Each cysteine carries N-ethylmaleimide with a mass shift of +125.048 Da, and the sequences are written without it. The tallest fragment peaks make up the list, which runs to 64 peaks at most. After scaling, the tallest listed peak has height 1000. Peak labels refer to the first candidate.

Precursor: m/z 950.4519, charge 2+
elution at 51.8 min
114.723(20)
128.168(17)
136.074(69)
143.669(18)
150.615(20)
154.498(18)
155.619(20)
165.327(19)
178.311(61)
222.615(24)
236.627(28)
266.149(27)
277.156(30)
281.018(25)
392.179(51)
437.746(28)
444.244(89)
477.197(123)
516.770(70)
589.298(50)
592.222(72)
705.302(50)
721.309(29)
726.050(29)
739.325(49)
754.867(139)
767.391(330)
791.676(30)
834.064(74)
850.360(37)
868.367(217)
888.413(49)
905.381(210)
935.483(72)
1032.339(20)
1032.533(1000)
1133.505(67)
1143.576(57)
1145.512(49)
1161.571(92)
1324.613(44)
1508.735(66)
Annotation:
mz,ion
444.244,y4
767.391,y7 +PPE
935.483,y9 +PA
1032.533,y10 +P
516.770,y10++
1161.571,y11 +E
1508.735,y14 +PSY
754.867,y14++
277.156,b2 +LY
392.179,b3 +D
739.325,b6 +PSY
868.367,b7 +E
1133.505,b10 +PPA
1143.576,y11-H2O
721.309,b6-H2O
850.360,b7-H2O
266.149,internal-PPA
477.197,internal-PSYE
589.298,internal-PPAPPE
136.074,immonium Y
Candidates, best first:
1. LYDPSYEPPAPPEPEAK: strong, 90%
Modifications: none
Error: -2.4 ppm
Cleavages seen: 7 of 16
Neutral mass: 1898.889 Da
Residues whose order the peaks leave open: L1-Y2, P4-Y6, P9-A10, P11-E13, P14-K17

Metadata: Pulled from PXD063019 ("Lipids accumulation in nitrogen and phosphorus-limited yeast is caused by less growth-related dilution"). The study's record names Yarrowia lipolytica and Rhodotorula toruloides. Conditions of this sample: strain: IFO0880; material: cells; method: label-free data-dependent acquisition, Orbitrap Fusion Lumos. Digestion: trypsin. These are HCD spectra.